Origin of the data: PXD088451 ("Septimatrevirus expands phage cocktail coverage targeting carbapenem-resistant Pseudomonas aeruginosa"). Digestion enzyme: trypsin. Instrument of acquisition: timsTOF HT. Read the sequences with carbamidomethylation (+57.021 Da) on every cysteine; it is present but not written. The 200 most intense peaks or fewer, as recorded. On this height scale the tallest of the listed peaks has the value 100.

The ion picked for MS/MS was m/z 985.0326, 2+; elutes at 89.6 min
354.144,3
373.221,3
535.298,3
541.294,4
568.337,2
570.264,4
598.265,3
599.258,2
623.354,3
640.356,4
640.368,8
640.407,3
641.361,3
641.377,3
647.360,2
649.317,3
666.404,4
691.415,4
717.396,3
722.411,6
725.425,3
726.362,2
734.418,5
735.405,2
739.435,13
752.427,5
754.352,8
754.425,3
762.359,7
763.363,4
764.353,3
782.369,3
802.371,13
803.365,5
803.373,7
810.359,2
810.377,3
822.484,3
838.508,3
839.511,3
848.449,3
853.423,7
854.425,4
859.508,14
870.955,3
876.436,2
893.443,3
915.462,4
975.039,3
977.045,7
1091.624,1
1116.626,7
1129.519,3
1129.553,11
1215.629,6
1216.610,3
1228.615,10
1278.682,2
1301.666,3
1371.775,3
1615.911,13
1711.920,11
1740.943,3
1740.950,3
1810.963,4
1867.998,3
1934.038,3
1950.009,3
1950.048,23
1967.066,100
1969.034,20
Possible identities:
1) [-17.0265]-QGGQPFGVVGGDLSLQTVVK: 0.60
Neutral mass: 1968.051 Da
Marked peaks:
  1969.034 precursor
  1615.911 y16
  754.352 b8
  853.423 b9
  1116.626 y11
  854.425 b9 M+1
  1371.775 y14
  598.265 b6
  354.144 b4
  726.362 a8
Probably co-isolated: ANILEVVVNVIPNTEGER/2 at m/z 983.54, with b6 640.368, b7 739.435, y7 802.371, b8 838.508, y8 915.462